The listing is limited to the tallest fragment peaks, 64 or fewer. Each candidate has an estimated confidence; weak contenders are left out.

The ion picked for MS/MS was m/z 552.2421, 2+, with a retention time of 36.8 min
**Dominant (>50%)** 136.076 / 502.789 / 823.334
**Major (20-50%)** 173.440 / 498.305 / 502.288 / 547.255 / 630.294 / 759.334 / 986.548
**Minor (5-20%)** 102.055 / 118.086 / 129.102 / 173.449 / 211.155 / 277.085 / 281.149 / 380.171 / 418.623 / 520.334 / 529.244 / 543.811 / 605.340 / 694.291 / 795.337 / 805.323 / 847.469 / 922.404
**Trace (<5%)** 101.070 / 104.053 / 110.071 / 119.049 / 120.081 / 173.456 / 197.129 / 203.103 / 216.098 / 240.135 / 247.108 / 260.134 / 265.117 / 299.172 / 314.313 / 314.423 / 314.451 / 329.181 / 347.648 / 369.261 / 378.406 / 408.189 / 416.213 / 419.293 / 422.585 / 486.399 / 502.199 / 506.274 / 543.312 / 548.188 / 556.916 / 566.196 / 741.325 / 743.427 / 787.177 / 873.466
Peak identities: y1 +V (118.086), y2 +Y (281.149), b3 +KEA (329.181), b4 +S (416.213), b5 +M (547.255), b6 +M[Oxidation] (694.291), b6 2+ (347.648), b7 +E (823.334), b2-H2O (240.135), b5-H2O (529.244), b6-CH4SO (630.294), b7-CH4SO (759.334), b7-H2O (805.323), a7 (795.337), imm E (102.055), imm M (104.053), imm Y (136.076)
Peptide: KEASMM[Oxidation]EYV
Certainty: secure, 98%
Next best: none
Mods: oxidation on M6
Calculated mass: 1102.4675 Da
Matched intensity: 44%
Backbone bonds with an ion: 6 of 8
From protein: Cytoplasmic FMR1-interacting protein 1 (CYFIP1, Q7L576)
Stretches of unproven order: K1-A3
Probable co-eluting peptide: RVIEPFSRV, 2+, precursor 551.82. Ions: b3 (369.261), b4 (498.305), y5 (605.340), y7 (847.469)

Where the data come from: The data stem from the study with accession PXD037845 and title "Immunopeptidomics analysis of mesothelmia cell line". The sample analysed here came from Homo sapiens. No protease was added before measurement. The peptides were measured on Orbitrap Fusion.